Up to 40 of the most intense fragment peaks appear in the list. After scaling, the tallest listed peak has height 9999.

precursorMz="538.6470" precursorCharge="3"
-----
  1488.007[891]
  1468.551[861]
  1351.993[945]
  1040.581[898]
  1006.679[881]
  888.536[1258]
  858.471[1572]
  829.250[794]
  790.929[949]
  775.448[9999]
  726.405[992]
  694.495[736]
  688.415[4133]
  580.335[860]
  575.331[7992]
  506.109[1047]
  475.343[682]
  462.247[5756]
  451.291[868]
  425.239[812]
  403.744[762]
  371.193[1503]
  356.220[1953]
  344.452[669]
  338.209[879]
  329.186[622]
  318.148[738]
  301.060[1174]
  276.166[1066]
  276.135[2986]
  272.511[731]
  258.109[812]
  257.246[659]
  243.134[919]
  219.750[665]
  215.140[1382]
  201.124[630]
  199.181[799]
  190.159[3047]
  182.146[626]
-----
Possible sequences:
#1 ELLIEQISILWTR 99%
Calculated mass: 1612.9188 Da
Error: +0.2 ppm
Intensity explained: 63%
Cleavages seen: 8 of 12
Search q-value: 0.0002
Organism: Saccharomyces cerevisiae
Peak identities:
-----
  1488.007[891] <?>
  1468.551[861] <?>
  1351.993[945] <?>
  1040.581[898] <?>
  1006.679[881] <?>
  888.536[1258] <y7>
  858.471[1572] <?>
  829.250[794] <?>
  790.929[949] <?>
  775.448[9999] <y6>
  726.405[992] <b6>
  694.495[736] <?>
  688.415[4133] <y5>
  580.335[860] <b5-H2O>
  575.331[7992] <y4>
  506.109[1047] <?>
  475.343[682] <?>
  462.247[5756] <y3>
  451.291[868] <b4-H2O>
  425.239[812] <?>
  403.744[762] <?>
  371.193[1503] <int IEQ>
  356.220[1953] <b3>
  344.452[669] <?>
  338.209[879] <b3-H2O>
  329.186[622] <?>
  318.148[738] <?>
  301.060[1174] <?>
  276.166[1066] <y2>
  276.135[2986] <?>
  272.511[731] <?>
  258.109[812] <int EQ>
  257.246[659] <?>
  243.134[919] <b2>
  219.750[665] <?>
  215.140[1382] <a2>
  201.124[630] <int IS>
  199.181[799] <?>
  190.159[3047] <?>
  182.146[626] <?>
-----

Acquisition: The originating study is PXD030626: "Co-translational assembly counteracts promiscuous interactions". Sampled organism(s): Saccharomyces cerevisiae. Strep-Tactin affinity pull-down eluates reduced (TCEP), alkylated (IAA), S-trap tryptic digestion, OASIS desalting; nano-LC C18 (50 cm) 90 min gradient, data-dependent HCD on Orbitrap Fusion Lumos. The proteins had been digested by trypsin. What were the spectra measured on? Orbitrap Fusion Lumos. Peaks come from MaxQuant's processed lists, in which most multiply charged fragments are given as 1+.